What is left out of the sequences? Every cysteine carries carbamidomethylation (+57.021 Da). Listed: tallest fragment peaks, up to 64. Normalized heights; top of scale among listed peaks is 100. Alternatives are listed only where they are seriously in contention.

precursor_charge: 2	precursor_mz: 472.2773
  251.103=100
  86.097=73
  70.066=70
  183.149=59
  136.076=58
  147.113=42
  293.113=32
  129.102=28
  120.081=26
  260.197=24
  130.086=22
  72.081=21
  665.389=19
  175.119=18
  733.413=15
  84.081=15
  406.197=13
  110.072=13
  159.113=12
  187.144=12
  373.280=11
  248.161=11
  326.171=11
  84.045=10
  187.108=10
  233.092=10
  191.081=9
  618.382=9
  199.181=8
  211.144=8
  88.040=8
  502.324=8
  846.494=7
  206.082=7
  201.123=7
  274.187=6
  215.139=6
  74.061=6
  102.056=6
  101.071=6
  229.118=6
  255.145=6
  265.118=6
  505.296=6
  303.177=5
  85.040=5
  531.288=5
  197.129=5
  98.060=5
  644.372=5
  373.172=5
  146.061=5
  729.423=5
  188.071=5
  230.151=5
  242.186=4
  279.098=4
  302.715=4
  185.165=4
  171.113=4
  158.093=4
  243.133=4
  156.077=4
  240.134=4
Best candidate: PIDLGSLTK (0.95)
Elemental formula: C42H74N10O14 | Monoisotopic mass: 942.5386 Da | Precursor error: +1.5 ppm | Bonds covered: 6 of 8 | From protein: Large ribosomal subunit protein mL42 (mrpl-42, G5EFZ7) | Position in protein: 45-53 | Observed mass: 942.540 Da | Residues whose order the peaks leave open: G5-L7
Annotation: y1 +K (147.113) | y2 +T (248.161) | y5 +GSL (505.296) | y6 +L (618.382) | y7 +D (733.413) | y8 +I (846.494) | b2 +PI (211.144) | b3 +D (326.171) | y1-H2O (129.102) | y1-NH3 (130.086) | y2-H2O (230.151) | a2 (183.149) | int DLGS (373.172) | immonium P (70.066) | immonium T (74.061) | immonium K-NH3 (84.081) | immonium L/I (86.097) | immonium D (88.040)

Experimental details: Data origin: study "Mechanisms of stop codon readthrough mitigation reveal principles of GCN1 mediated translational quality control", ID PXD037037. Species in the dataset: Caenorhabditis elegans and Homo sapiens. Digestion was done with trypsin. Peptides were fragmented with HCD and the spectra were recorded on Q Exactive HF.